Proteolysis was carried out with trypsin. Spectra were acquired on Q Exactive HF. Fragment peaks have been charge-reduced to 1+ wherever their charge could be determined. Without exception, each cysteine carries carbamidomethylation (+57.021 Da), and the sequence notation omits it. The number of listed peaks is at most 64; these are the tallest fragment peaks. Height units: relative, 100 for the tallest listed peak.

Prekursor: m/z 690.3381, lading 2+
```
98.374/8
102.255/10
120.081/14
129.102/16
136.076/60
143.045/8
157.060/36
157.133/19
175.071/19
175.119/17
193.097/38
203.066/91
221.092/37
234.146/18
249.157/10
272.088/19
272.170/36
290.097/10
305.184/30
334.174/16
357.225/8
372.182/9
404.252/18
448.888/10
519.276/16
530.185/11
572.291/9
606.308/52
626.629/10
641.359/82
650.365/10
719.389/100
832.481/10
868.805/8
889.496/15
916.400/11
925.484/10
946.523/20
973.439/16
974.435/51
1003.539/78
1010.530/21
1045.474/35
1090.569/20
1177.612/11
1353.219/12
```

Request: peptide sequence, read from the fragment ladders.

For precursor m/z 690.3381 and charge 2+: neutral mass 1378.662 Da.

From the C-terminus, the y series, with water plus one proton (19.018) as its origin:
y2 234.146: +215.128 = a gap (could be K + S, in either order)
y3 305.184: +71.038 = A
y4 404.252: +99.068 = V
y5 519.276: +115.024 = D
y6 606.308: +87.032 = S
y7 719.389: +113.081 = L/I
y8 832.481: +113.092 = L/I
y9 889.496: +57.015 = G
y10 946.523: +57.027 = G
y11 1003.539: +57.016 = G
y12 1090.569: +87.030 = S
y13 1177.612: +87.043 = S
MH+ - last y ion: 202.06 = a gap (could be D + S, in either order)

The b series goes from the N-terminus, and its starting value is a proton (1.007):
b2 203.066: +202.059 = a gap (could be A + M, or D + S, in either order)
b3 290.097: +87.031 = S

Together the steps give {202.059}SSGGGLLSDVA{215.128}, with each open stretch written as its mass. I and L are not distinguished.

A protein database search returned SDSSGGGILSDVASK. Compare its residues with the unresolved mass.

202.059: SD, 202.059 by calculation
215.128: SK, 215.127 by calculation
Its calculated mass is 1378.658 Da, and the precursor gives 1378.662.

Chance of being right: 0.99
Ion assignments: 719.389 [y7] | 203.066 [b2] | 1003.539 [y11] | 606.308 [y6] | 305.184 [y3] | 946.523 [y10] | 1090.569 [y12] | 175.071 [a2] | 272.088 [b3-H2O] | 404.252 [y4] | 234.146 [y2] | 519.276 [y5] | 129.102 [y1-H2O] | 889.496 [y9] | 1177.612 [y13] | 530.185 [b7-H2O] | 832.481 [y8] | 290.097 [b3]